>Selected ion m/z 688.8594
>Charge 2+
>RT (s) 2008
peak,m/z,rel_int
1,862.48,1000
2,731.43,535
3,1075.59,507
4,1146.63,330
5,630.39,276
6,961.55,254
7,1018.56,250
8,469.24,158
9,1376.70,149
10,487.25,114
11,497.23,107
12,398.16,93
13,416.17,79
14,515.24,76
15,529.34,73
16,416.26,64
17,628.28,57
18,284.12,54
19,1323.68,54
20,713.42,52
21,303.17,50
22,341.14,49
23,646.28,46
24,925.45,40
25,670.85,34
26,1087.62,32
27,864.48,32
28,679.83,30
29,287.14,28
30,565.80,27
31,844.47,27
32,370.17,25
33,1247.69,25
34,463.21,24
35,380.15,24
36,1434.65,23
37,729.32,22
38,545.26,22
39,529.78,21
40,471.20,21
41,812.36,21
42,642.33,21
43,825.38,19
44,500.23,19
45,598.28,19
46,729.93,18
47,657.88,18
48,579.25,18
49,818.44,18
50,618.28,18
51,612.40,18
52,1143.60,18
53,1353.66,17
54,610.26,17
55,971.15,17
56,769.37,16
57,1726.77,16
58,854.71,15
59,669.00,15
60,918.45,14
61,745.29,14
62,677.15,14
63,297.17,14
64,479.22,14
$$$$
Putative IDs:
1. ETAGGVMTTLIQR - 0.99
PTMs: none
Formula: C57H101N17O20S
Calculated monoisotopic mass: 1375.7129 Da
Precursor error: -6.3 ppm
Matched intensity: 82%
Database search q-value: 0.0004
Protein match: Heat shock 70 kDa protein 6 (HSPA6, P17066)
Observed mass: 1375.704 Da
Assigned peaks: b3-H2O+ (284.12) | int TAGG (287.14) | y2+ (303.17) | b4-H2O+ (341.14) | b5-H2O+ (398.16) | b5+ (416.17) | y3+ (416.26) | a6+ (487.25) | b6-H2O+ (497.23) | b6+ (515.24) | y4+ (529.34) | y10-NH3++ (529.78) | a7+ (618.28) | b7-H2O+ (628.28) | y5+ (630.39) | b7+ (646.28) | y6-H2O+ (713.42) | b8-H2O+ (729.32) | y6+ (731.43) | y7-H2O+ (844.47) | y7+ (862.48) | y8+ (961.55) | y9+ (1018.56) | y10+ (1075.59) | y11+ (1146.63) | precursor+ (1376.70)

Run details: The sample was prepared from Homo sapiens. Conditions of this sample: material: pleural effusion cells; clinical group: epithelioid malignant pleural mesothelioma; extract: HLA class I peptides (W6/32 immunoprecipitation). The peptides went into the measurement without being digested by a protease. Mass spectrometer used: Bruker Daltonics timsTOF series.